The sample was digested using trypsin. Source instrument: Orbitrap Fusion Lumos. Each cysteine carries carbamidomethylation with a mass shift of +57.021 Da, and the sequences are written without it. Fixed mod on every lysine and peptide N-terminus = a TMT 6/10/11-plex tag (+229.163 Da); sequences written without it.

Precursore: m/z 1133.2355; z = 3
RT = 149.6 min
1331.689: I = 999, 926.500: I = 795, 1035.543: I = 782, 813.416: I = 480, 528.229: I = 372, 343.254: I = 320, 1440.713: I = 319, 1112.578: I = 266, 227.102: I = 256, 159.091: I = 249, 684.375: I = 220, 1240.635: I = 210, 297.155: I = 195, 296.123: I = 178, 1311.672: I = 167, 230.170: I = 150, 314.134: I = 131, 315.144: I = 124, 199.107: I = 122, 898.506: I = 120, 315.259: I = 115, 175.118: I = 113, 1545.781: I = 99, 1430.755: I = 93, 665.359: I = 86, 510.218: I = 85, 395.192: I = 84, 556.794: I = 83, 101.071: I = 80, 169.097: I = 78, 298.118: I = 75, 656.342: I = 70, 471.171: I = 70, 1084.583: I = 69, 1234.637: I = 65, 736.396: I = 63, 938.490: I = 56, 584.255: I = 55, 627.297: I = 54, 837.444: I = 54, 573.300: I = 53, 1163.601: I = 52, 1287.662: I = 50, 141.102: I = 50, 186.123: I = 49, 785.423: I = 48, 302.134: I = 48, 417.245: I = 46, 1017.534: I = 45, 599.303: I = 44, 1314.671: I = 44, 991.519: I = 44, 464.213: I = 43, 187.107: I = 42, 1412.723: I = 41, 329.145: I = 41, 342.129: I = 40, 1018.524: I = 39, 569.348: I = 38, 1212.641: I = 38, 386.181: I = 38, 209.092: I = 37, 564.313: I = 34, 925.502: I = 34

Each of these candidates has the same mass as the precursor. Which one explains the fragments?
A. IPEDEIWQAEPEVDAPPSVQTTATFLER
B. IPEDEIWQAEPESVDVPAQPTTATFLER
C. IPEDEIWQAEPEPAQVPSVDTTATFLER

The answer is IPEDEIWQAEPESVDVPAQPTTATFLER, option B.

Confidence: 0.99
Matched peaks: 101.071 = imm. Q, 141.102 = internal-PA-CO, 159.091 = imm. W, 169.097 = internal-PA, 175.118 = y1, 187.107 = internal-SV, 199.107 = internal-PT, 209.092 = internal-PE-H2O, 227.102 = internal-PE, 230.170 = tag ion, 296.123 = internal-PES-H2O, 297.155 = internal-PAQ, 302.134 = internal-SVD, 314.134 = internal-PES, 315.144 = internal-WQ, 315.259 = a1, 329.145 = internal-QAE, 342.129 = internal-PED, 343.254 = b1, 386.181 = internal-WQA, 417.245 = y3, 471.171 = internal-PEDE, 528.229 = internal-PESVD, 564.313 = y4, 569.348 = b3, 573.300 = y10-H2O++, 584.255 = internal-PEDEI, 627.297 = internal-PESVDV, 665.359 = y5, 684.375 = b4, 736.396 = y6, 785.423 = a5, 813.416 = b5, 837.444 = y7, 898.506 = a6, 926.500 = b6, 938.490 = y8, 1017.534 = y9-H2O, 1018.524 = y9-NH3, 1035.543 = y9, 1084.583 = a7, 1112.578 = b7, 1163.601 = y10, 1212.641 = a8, 1234.637 = y11, 1240.635 = b8, 1311.672 = b9, 1314.671 = y12-NH3, 1331.689 = y12, 1412.723 = a10, 1430.755 = y13, 1440.713 = b10, 1545.781 = y14